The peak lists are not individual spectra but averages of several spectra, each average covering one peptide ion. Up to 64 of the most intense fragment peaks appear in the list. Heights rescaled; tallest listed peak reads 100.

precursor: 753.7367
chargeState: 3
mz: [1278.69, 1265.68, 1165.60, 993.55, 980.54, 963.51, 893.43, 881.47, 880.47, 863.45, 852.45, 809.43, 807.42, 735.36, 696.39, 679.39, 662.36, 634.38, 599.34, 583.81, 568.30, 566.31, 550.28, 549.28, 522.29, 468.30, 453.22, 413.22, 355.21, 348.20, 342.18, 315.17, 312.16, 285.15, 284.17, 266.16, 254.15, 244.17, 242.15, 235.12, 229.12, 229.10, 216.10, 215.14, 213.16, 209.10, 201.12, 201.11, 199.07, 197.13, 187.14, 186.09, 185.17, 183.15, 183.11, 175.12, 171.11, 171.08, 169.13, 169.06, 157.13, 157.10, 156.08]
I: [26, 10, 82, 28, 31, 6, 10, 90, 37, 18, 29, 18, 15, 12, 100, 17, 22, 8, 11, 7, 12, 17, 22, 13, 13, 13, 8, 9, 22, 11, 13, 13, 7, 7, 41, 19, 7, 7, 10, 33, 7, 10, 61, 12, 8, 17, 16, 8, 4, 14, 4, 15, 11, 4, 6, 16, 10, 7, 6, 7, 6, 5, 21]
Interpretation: TNVPHIFAIGDIVGQ(+0.98)PMLAHK (confidence 98%)
Modifications: deamidation on Q15; Monoisotopic mass: 2258.1882 Da; Explained intensity: 68%; Backbone bonds with an ion: 15 of 20; Source protein: Dihydrolipoyl dehydrogenase (lpdA, P0A9P0); Protein positions: 303-323; Order not shown by the fragments: T1-N2, P4-H5, G10-D11, V13-G14, H20-K21
Explained peaks:
284.17  y2
355.21  y3
468.30  y4
599.34  y5
696.39  y6
413.22  y7^2+
216.10  b2
315.17  b3
549.28  b5
662.36  b6
809.43  b7
880.47  b8
993.55  b9
1165.60  b11
1278.69  b12
266.16  y2-18
199.07  b2-17
863.45  b8-17
634.38  a6
157.10  int VG
169.13  int VP-28
171.11  int IG
185.17  int IV-28
197.13  int VP
201.11  int PM-28
201.12  int DI-28
209.10  int AH
213.16  int IV
229.10  int PM
229.12  int DI
235.12  int PH
242.15  int AIG
342.18  int PML
348.20  int PHI
453.22  int MLAH
550.28  int PMLAH
566.31  int PHIFA
679.39  int PHIFAI

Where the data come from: The sample under study is from Escherichia coli. Tandem mass spectra were obtained by HCD.